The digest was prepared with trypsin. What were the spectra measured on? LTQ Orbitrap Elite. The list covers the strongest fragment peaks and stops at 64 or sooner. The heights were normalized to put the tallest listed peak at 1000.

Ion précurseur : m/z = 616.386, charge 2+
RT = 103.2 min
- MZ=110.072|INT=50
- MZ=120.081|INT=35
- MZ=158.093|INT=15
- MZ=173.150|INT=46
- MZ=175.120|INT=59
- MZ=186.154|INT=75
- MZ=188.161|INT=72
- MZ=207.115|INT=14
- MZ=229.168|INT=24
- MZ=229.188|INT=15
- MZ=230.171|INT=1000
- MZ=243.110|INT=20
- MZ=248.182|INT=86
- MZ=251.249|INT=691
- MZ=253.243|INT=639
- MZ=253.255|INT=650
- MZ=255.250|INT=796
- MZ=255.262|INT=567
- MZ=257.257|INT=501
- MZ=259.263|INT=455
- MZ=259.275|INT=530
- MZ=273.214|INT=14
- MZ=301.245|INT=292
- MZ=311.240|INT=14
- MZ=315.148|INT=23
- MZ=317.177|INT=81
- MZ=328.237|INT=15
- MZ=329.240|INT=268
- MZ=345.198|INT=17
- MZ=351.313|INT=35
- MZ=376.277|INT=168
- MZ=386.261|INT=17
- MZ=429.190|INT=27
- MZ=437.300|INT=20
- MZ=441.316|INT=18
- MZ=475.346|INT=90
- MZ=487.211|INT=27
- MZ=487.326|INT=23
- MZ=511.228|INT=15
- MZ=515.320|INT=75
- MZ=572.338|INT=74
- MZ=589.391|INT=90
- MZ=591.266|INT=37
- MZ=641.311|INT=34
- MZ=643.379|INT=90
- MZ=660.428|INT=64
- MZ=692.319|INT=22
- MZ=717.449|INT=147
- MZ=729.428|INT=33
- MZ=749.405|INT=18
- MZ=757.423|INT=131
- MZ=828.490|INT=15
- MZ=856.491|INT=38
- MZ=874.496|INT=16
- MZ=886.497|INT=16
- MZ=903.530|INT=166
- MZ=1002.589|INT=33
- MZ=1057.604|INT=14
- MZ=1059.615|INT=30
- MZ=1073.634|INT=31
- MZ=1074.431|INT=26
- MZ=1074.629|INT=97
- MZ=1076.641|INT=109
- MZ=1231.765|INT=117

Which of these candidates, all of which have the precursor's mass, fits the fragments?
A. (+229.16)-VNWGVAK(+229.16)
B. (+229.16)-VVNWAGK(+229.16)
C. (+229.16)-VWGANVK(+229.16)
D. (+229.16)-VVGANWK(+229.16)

Best fit: C
Matched ions (b and y): 4 for A, 4 for B, 12 for C and 4 for D.

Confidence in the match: 99%
Peak labels:
tag ion: 230.171
a_1: 301.245
b_1: 329.240
y_1: 376.277
y_2: 475.346
a_2: 487.326
b_2: 515.320
b_3: 572.338
y_3: 589.391
b_4: 643.379
y_4: 660.428
y_5: 717.449
a_5: 729.428
b_5: 757.423
b_6: 856.491
y_6-NH3: 886.497
y_6: 903.530
precursor: 1231.765